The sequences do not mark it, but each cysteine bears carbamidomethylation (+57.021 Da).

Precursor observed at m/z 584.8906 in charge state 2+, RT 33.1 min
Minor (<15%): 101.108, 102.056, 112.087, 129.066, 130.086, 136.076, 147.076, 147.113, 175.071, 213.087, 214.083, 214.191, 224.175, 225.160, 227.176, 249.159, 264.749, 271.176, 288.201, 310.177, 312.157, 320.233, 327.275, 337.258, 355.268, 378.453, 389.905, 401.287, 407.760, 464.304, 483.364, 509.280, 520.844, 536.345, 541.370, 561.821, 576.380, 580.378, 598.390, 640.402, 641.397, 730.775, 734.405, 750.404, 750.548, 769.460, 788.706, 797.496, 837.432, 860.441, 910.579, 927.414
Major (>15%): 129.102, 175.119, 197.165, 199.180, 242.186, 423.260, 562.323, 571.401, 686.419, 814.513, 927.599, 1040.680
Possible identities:
1. KLIKDGLIIR 0.99
Molecular formula: C54H101N15O13
Calculated monoisotopic mass: 1167.7703 Da
Error: -3.1 ppm
Explained intensity: 53%
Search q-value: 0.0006
Organism: Homo sapiens
Neutral mass: 1167.767 Da
Residues whose order the peaks leave open: G6-L7
What each peak is:
175.119	y1
288.201	y2
401.287	y3
686.419	y6
814.513	y7
407.760	y7++
927.599	y8
464.304	y8++
1040.680	y9
520.844	y9++
242.186	b2
355.268	b3
483.364	b4
598.390	b5
271.176	y2-NH3
910.579	y8-NH3
224.175	b2-H2O
225.160	b2-NH3
337.258	b3-H2O
580.378	b5-H2O
101.108	a1
214.191	a2
327.275	a3
576.380	p-NH3++
199.180	int LI-CO
227.176	int LI
112.087	immonium R-NH3

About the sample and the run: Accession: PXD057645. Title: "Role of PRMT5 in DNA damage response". Derived from Homo sapiens. The digest was prepared with trypsin. Acquired on Orbitrap Exploris 240 with HCD.